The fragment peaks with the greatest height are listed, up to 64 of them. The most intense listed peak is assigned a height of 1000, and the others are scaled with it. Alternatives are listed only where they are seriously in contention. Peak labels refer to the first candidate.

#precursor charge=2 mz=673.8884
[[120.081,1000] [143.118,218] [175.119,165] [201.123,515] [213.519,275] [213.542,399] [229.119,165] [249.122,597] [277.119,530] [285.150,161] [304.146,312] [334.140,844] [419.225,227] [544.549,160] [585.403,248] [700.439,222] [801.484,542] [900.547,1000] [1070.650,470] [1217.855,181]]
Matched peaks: {"175.119": "y1", "585.403": "y4", "700.439": "y5", "801.484": "y6", "900.547": "y7", "1070.650": "y9", "277.119": "b2", "334.140": "b3", "249.122": "a2", "201.123": "int VT", "229.119": "int DL", "120.081": "immonium F"}
Best match: FEGIVTDLIK[+56.0262]R
Certainty: 90%
Monoisotopic mass: 1345.7606 Da
Cleavages seen: 7 of 10
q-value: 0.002
Source protein: Stress-70 protein, mitochondrial (Hspa9, P38647)
Measured neutral mass: 1345.762 Da
Specificity: one end was not made by the enzyme
Order not shown by the fragments: F1-E2, L8-K10

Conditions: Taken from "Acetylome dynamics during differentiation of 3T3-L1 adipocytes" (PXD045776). Organism(s): Mus musculus. Proteolytic enzyme: trypsin. Mass spectrometer: Q Exactive HF.